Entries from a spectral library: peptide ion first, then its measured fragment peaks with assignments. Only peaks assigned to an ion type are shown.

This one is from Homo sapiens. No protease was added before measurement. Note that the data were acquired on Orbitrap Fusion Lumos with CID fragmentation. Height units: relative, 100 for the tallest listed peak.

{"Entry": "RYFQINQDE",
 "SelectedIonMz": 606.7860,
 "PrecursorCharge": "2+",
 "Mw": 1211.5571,
 "productMz": [708.383, 505.188, 950.485, 467.240, 533.260, 822.426, 746.339, 263.086, 1065.517, 391.145, 524.747, 488.161, 358.135, 487.178, 320.170, 373.134, 374.119, 595.296],
 "I": [100, 58, 36, 18, 16, 16, 12, 12, 9, 9, 8, 5, 4, 4, 3, 3, 3, 3],
 "label": ["b5", "y4", "b7", "b3", "b8 2+", "b6", "y6", "y2", "b8", "y3", "b8-NH3 2+", "y4-NH3", "internal-NQD", "y4-H2O", "b2", "y3-H2O", "y3-NH3", "b4"]}
Match probability: 99%

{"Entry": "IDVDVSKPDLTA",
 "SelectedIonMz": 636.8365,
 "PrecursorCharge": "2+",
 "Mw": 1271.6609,
 "productMz": [731.393, 542.281, 516.266, 1082.574, 592.313, 757.410, 945.484, 830.463, 443.213],
 "I": [100, 67, 41, 31, 28, 27, 27, 26, 14],
 "label": ["y7", "b5", "y5", "b10", "b11 2+", "b7", "y9", "y8", "b4"]}
Match probability: 99%

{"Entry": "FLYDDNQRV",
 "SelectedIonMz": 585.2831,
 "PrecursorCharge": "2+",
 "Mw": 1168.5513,
 "productMz": [909.405, 746.340, 233.164, 455.206, 261.159, 526.743, 631.313, 516.289, 424.223, 539.251, 654.279, 518.229, 511.747, 517.738, 402.243],
 "I": [100, 37, 22, 22, 20, 12, 10, 8, 6, 6, 5, 3, 3, 3, 2],
 "label": ["y7", "y6", "a2", "y7 2+", "b2", "b8 2+", "y5", "y4", "b3", "b4", "b5", "b8-NH3 2+", "y8 2+", "b8-H2O 2+", "y3"]}
Match probability: 99%